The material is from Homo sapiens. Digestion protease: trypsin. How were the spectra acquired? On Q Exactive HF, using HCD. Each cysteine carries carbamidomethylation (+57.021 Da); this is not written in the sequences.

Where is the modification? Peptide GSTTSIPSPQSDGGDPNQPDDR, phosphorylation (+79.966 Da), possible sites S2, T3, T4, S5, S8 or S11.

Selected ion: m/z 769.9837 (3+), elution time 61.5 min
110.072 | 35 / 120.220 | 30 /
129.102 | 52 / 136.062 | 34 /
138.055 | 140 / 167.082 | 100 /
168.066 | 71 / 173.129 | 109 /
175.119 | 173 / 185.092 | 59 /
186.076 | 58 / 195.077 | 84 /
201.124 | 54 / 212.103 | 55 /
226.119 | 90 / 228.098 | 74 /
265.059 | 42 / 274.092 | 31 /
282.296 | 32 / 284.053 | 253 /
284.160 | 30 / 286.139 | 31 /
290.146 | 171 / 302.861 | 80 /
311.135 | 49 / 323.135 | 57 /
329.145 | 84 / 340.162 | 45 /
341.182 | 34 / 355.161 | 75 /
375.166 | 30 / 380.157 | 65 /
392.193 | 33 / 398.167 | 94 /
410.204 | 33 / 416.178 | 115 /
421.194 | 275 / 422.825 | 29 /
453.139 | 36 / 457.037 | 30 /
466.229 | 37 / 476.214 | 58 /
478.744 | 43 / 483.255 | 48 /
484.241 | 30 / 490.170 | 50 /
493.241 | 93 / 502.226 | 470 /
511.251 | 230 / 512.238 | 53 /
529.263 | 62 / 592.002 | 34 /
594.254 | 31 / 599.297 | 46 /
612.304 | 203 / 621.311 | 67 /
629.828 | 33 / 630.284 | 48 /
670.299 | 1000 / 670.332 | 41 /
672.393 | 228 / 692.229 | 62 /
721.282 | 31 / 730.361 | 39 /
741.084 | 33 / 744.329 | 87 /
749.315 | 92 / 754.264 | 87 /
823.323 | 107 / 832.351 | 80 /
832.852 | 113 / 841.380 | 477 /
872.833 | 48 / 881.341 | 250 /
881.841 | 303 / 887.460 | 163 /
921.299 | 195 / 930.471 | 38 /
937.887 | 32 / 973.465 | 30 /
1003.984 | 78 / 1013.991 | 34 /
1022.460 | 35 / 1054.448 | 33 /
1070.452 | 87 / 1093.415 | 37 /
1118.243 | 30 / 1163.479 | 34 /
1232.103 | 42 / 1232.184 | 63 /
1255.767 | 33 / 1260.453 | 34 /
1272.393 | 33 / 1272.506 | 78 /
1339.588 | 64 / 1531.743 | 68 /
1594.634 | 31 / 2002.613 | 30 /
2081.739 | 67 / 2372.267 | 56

Answer: S8 (GSTTSIPS[+79.9663]PQSDGGDPNQPDDR). The observation of y16 2+ at 881.341 and y17 2+ at 937.887 is consistent with S8 and inconsistent with S5. S8 accounts for y14 2+ at 749.315 and y12 at 1272.506, which S11 cannot do. S8 accounts for y16 2+ at 881.341 and y17 2+ at 937.887, which T4 cannot do.

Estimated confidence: 99%
Labelled peaks: y1 = 175.119 | b3-H2O = 228.098 | y2 = 290.146 | b4-H2O = 329.145 | internal PNQ = 340.162 | b5-H2O = 416.178 | y7 2+ = 421.194 | internal PS[+79.9663]PQ = 490.170 | y4 = 502.226 | b6-H2O = 529.263 | y5 = 630.284 | internal PS[+79.9663]PQSD = 692.229 | y6 = 744.329 | y14 2+ = 749.315 | y16-H3PO4 2+ = 832.351 | y16-H3PO4 2+ isotope = 832.852 | y7 = 841.380 | y16-NH3 2+ = 872.833 | y16 2+ = 881.341 | y16 2+ isotope = 881.841 | y17 2+ = 937.887 | y10 = 1070.452 | y12 = 1272.506